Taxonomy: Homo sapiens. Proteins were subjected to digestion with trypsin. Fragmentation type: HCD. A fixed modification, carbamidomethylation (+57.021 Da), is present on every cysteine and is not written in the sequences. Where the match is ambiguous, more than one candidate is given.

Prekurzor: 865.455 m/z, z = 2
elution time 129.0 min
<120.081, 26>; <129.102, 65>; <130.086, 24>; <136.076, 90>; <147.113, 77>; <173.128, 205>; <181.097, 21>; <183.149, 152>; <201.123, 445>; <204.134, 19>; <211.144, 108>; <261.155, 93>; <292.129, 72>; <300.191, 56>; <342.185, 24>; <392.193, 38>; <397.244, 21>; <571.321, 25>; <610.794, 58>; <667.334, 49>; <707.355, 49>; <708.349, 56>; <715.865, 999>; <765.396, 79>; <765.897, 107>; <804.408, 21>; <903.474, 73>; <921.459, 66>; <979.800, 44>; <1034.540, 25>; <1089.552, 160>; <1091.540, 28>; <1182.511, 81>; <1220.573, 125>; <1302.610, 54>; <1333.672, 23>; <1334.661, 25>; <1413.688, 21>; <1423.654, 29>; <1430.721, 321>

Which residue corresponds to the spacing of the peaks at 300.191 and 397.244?
Here the gap is 97.053, a match for proline (P) with its residue mass of 97.053.

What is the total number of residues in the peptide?
16 residues in total.

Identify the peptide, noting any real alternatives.
1. SLVPLMGEVRQQMGGK (confidence 0.99)

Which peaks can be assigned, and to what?
y1: 147.113
y2: 204.134
y3: 261.155
y4: 392.193
y7: 804.408
y8: 903.474
y10: 1089.552
y11: 1220.573
y11++: 610.794
y12: 1333.672
y12++: 667.334
y13: 1430.721
y13++: 715.865
y14++: 765.396
b2: 201.123
b3: 300.191
b4: 397.244
y1-H2O: 129.102
y1-NH3: 130.086
y13-NH3: 1413.688
y13-NH3++: 707.355
a2: 173.128
internal PL-CO: 183.149
internal PL: 211.144
internal PLM: 342.185
y14++ iso1: 765.897

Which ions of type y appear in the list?
y1, y2, y3, y4, y7, y8, y10, y11, y12, y13 and y14.